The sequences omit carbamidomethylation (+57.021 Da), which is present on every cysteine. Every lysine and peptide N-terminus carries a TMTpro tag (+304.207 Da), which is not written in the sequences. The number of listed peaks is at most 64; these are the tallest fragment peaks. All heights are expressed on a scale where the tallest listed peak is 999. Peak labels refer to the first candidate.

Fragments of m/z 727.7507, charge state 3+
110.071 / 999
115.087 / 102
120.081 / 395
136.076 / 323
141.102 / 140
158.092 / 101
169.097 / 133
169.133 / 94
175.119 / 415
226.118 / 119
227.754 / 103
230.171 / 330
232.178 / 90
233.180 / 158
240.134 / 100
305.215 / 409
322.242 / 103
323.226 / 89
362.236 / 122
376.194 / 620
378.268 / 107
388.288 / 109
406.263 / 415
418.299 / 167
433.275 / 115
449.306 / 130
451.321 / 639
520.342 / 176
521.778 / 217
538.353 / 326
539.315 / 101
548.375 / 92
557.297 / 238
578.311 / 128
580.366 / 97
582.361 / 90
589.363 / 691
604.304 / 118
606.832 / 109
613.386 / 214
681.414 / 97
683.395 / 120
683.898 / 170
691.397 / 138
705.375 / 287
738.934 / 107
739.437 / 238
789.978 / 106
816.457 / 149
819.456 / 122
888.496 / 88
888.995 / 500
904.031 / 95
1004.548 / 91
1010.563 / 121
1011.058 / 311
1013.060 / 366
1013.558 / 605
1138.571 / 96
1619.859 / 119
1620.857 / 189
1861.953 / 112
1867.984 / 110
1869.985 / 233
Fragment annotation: 175.12: y1 +R, 376.19: y3 +NS, 604.30: y5 +LD, 816.46: y7 +LV, 738.93: y10^2 +VKE, 888.50: y13^2 +PSD, 406.26: b1 +T, 705.38: b4 +PSD, 683.40: b7^2 +VKE, 158.09: y1-NH3, 378.27: a1, 305.22: cleaved tag, 683.90: b7^2 M+1
Interpretation: TPSDVKELVLDNSR (confidence 90%)
PTMs: only the fixed ones
Calculated mass: 2180.2298 Da
Matched intensity: 23%
Species: Homo sapiens
Neutral mass: 2180.230 Da
Residues whose order the peaks leave open: P2-D4, V5-E7, L8-V9, L10-D11, N12-S13

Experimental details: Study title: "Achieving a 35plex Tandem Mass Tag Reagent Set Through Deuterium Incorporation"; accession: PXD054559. The sample was taken from Homo sapiens. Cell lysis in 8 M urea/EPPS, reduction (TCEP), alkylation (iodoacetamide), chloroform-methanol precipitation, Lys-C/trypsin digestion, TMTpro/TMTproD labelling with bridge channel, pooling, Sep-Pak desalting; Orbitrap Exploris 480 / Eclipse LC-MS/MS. Sample details: material: cells. Protease: trypsin. Note that fragmentation was by HCD.